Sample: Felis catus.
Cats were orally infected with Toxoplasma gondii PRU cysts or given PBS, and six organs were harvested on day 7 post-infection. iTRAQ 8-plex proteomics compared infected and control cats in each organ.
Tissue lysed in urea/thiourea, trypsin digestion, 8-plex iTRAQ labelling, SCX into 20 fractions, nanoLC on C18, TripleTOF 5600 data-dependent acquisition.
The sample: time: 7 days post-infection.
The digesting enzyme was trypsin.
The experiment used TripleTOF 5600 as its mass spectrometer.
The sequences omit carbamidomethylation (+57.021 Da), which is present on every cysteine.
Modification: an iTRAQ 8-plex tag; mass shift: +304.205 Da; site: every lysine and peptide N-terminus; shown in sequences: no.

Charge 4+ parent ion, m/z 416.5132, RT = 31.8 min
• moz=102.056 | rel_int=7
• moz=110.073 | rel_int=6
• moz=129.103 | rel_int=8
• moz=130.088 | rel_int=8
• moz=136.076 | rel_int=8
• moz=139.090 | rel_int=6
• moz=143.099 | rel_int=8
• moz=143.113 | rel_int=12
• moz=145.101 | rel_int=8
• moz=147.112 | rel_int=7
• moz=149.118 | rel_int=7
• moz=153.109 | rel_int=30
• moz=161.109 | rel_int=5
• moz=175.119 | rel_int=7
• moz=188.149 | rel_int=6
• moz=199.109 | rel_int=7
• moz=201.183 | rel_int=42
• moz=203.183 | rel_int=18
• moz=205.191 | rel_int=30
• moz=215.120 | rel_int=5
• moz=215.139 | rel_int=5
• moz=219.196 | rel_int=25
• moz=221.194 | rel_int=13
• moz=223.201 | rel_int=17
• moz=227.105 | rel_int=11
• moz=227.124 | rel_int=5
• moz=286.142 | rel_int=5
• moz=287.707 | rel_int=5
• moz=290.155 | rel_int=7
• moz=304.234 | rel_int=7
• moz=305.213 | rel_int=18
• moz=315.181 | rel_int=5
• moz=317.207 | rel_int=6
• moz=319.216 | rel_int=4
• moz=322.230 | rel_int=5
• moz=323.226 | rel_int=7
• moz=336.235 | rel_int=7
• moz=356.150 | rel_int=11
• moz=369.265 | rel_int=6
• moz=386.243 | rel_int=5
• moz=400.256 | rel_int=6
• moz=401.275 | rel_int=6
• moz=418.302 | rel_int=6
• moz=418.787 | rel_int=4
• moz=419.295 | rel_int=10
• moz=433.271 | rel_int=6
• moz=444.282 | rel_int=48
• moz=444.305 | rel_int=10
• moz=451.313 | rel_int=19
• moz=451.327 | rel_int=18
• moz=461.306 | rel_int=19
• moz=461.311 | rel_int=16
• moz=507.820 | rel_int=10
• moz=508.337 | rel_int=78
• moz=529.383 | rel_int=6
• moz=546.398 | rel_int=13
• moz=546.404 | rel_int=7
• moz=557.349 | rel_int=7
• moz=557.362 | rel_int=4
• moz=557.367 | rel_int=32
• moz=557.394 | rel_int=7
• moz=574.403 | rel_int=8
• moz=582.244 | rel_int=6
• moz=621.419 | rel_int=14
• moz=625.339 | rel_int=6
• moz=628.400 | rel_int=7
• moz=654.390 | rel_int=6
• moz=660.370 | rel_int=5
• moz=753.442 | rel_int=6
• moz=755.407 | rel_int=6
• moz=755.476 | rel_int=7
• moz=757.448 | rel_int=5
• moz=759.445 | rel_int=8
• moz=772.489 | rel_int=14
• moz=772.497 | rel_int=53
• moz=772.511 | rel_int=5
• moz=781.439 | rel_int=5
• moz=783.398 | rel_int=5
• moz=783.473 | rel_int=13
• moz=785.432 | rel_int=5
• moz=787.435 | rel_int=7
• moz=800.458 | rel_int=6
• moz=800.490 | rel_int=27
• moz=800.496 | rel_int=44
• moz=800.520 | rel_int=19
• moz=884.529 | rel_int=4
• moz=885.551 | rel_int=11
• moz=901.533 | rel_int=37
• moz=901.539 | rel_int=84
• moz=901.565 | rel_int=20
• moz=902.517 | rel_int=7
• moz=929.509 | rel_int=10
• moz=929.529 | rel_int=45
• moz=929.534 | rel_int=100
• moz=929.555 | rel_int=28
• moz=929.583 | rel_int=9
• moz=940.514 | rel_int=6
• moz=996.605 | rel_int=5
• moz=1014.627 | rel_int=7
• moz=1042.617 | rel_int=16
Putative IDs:
  RIPEEILGK (0.99)
Elemental formula: C61[13C]14H131N19[15N]2O20
Precursor error: -3.2 ppm
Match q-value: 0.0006
From protein: Dual specificity mitogen-activated protein kinase kinase 2 (MAP2K2, A0ABI8AQM9)
Position in protein: 164-172
Taxon: Felis catus
Residues the ladder does not order: none
Fragment assignments: E immonium at 102.056, b2++ at 287.707, tag ion at 305.213, b3++ at 336.235, y1+ at 451.313, b1+ at 461.311, y2+ at 508.337, a2+ at 546.404, b2-NH3+ at 557.367, b2+ at 574.403, y3+ at 621.419, a4+ at 772.497, b4-NH3+ at 783.473, b4+ at 800.496, a5+ at 901.539, b5+ at 929.534, a6+ at 1014.627, b6+ at 1042.617